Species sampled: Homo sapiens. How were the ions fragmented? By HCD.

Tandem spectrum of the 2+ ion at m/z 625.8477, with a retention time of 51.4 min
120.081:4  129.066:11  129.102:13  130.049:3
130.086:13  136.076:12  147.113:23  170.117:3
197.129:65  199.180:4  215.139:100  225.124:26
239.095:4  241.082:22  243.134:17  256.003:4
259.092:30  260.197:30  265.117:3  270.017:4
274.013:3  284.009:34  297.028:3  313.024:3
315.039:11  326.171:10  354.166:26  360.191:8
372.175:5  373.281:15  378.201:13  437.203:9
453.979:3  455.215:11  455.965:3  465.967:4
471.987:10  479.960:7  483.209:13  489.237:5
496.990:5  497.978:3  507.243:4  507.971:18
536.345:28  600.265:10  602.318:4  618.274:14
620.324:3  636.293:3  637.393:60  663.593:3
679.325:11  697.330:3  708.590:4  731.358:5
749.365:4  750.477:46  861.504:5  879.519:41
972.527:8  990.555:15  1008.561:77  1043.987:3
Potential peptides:
1. EIEELTYIIK	99%
Mods: none | Precursor error: +0.2 ppm | Source protein: Syntaxin-5 (STX5, Q13190) | Position in protein: 131-140 | Observed mass: 1249.681 Da
Fragment annotation: y1 at 147.113 | y2 at 260.197 | y3 at 373.281 | y4 at 536.345 | y5 at 637.393 | y6 at 750.477 | y7 at 879.519 | y8 at 1008.561 | b2 at 243.134 | b3 at 372.175 | y1-H2O at 129.102 | y1-NH3 at 130.086 | y7-H2O at 861.504 | y8-H2O at 990.555 | b2-H2O at 225.124 | b3-H2O at 354.166 | b4-H2O at 483.209 | a2 at 215.139 | internal-EE-H2O at 241.082 | internal-EE at 259.092 | internal-TY at 265.117 | internal-LTY-H2O at 360.191 | internal-LTY at 378.201 | internal-ELTY at 507.243 | immonium Y at 136.076